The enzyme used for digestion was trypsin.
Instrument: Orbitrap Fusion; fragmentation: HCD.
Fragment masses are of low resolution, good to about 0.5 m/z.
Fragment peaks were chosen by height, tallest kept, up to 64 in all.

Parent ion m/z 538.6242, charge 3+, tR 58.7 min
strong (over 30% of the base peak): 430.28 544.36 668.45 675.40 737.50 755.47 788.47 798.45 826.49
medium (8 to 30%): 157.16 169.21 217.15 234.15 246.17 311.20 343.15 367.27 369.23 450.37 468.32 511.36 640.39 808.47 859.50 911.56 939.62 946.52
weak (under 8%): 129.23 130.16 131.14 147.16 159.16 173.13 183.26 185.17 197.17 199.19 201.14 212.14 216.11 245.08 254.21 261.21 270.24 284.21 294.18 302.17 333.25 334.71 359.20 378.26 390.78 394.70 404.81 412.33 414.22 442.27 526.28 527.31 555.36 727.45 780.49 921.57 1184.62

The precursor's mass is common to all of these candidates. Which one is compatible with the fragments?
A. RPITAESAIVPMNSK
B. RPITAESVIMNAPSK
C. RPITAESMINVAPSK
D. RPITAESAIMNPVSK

D fits best.

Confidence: high
Marked peaks:
675.40 → y6
826.49 → b8
430.28 → y4
788.47 → y7
544.36 → y5
668.45 → b6
755.47 → b7
234.15 → y2
939.62 → b9
369.23 → b7-18(2+)
468.32 → b4
859.50 → y8
217.15 → y2-17
946.52 → y9
640.39 → a6
911.56 → a9
450.37 → b4-18
808.47 → b8-18
511.36 → a5
367.27 → b3
404.81 → b8-18(2+)
147.16 → y1
378.26 → b7(2+)
270.24 → b5(2+)
412.33 → y4-18
333.25 → y3
394.70 → y7(2+)
254.21 → b2
921.57 → b9-18
334.71 → b6(2+)
1184.62 → b11